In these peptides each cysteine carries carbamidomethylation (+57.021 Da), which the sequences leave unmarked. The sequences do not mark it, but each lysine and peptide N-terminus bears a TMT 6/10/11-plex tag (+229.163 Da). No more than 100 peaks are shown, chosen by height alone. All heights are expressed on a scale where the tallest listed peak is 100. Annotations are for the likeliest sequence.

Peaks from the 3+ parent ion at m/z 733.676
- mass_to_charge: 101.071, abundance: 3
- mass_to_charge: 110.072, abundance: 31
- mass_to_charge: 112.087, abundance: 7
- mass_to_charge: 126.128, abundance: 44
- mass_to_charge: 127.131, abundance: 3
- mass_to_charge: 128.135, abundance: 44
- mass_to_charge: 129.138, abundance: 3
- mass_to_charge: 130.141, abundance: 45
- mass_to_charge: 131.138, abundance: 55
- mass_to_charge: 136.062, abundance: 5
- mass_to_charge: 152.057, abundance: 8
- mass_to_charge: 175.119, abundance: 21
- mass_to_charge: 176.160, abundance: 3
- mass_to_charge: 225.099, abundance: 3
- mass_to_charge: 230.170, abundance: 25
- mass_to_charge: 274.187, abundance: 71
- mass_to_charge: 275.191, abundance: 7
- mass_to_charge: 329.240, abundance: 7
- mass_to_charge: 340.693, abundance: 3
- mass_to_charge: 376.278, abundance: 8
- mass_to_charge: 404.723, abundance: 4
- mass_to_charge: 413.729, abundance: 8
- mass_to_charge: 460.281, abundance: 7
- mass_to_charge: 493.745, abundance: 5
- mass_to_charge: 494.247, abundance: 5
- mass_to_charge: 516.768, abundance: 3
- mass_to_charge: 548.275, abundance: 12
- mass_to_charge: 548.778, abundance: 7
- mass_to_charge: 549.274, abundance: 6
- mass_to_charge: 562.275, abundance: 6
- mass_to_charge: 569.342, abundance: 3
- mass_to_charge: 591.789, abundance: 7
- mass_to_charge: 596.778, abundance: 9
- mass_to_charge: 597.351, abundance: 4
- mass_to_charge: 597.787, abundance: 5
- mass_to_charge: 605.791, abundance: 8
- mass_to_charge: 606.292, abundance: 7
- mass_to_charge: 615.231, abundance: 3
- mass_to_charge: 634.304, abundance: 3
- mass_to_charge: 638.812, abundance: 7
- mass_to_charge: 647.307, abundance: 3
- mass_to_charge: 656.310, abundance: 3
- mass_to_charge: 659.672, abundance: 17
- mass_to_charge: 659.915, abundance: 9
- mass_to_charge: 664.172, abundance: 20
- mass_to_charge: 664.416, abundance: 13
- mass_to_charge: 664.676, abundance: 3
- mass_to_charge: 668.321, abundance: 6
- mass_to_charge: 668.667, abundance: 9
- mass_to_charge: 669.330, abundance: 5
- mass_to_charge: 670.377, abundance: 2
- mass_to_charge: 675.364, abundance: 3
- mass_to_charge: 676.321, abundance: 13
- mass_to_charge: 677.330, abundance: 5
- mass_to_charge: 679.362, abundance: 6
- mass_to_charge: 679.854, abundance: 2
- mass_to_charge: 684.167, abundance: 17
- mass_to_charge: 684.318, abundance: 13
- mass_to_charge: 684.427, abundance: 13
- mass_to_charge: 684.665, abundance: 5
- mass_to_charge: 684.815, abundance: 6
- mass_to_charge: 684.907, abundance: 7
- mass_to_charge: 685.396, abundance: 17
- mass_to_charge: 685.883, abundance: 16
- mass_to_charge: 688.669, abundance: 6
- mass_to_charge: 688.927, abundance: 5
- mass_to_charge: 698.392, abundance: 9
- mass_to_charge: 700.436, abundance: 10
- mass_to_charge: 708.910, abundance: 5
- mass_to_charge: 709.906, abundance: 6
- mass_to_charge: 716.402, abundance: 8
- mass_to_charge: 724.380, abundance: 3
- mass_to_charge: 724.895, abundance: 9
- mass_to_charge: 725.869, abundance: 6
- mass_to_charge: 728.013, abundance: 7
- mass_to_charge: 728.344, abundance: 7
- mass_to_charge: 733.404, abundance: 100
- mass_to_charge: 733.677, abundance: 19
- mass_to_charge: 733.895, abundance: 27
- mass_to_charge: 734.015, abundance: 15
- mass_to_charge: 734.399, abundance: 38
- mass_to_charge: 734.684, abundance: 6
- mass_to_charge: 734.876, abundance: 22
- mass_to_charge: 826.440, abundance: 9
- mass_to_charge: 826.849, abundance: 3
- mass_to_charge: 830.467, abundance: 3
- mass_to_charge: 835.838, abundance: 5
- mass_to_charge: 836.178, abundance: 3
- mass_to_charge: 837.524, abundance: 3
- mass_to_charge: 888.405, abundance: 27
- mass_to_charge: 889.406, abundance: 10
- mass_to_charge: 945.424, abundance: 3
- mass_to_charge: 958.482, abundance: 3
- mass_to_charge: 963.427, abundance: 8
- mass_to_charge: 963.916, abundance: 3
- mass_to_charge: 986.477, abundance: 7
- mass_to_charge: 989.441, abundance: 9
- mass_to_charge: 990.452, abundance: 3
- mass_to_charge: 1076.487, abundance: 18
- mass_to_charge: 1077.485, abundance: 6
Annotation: 101.071 Q immonium, 110.072 H immonium, 112.087 R-NH3 immonium, 126.128 tag reporter, 127.131 tag reporter, 128.135 tag reporter, 129.138 tag reporter, 130.141 tag reporter, 131.138 tag reporter, 175.119 y1, 225.099 int HS, 230.170 whole tag, 274.187 y2, 275.191 y2 M+1, 329.240 b1, 340.693 b4-H2O²⁺, 404.723 b5-H2O²⁺, 413.729 b5²⁺, 460.281 b2, 493.745 b6²⁺, 494.247 b6²⁺ M+1, 562.275 b7²⁺, 569.342 a3, 596.778 b8-H2O²⁺, 605.791 b8²⁺, 606.292 b8²⁺ M+1, 615.231 int PDSAED, 647.307 b9-H2O²⁺, 656.310 b9²⁺, 676.321 y6, 677.330 y6 M+1, 698.392 b4, 728.013 parent-NH3³⁺, 728.344 parent-NH3³⁺ M+1, 733.677 parent³⁺, 734.015 parent³⁺ M+1, 826.440 b5, 888.405 y8, 889.406 y8 M+1, 958.482 a6, 963.427 b15²⁺, 986.477 b6, 989.441 y9, 990.452 y9 M+1, 1076.487 y10, 1077.485 y10 M+1
Top candidate: VMHTQCHSTPDSAEDVR
P(correct): 99%
Modifications: only the fixed ones | Molecular formula: C86[13C]4H144N27[15N]O32S2 | Matched intensity: 53% | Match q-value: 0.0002 | Species: Mus musculus | Neutral mass: 2198.006 Da | Order not fixed by the main ion series: H3-T4, P10-D11, S12-D15

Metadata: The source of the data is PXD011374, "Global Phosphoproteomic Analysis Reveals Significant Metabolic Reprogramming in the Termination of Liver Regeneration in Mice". Organism of origin: Mus musculus. Liver lysed in 8 M urea, reduced, alkylated and trypsin-digested. Peptides TMT-labelled and pooled, fractionated by high-pH reverse-phase HPLC into 12 fractions, IMAC phosphopeptide enrichment, then LC-MS/MS on a Q Exactive Plus. Experimental condition: material: liver; extract: phosphopeptides (IMAC enrichment). Protein cleavage by trypsin. The measurements used Q Exactive Plus as the mass spectrometer and HCD for fragmentation.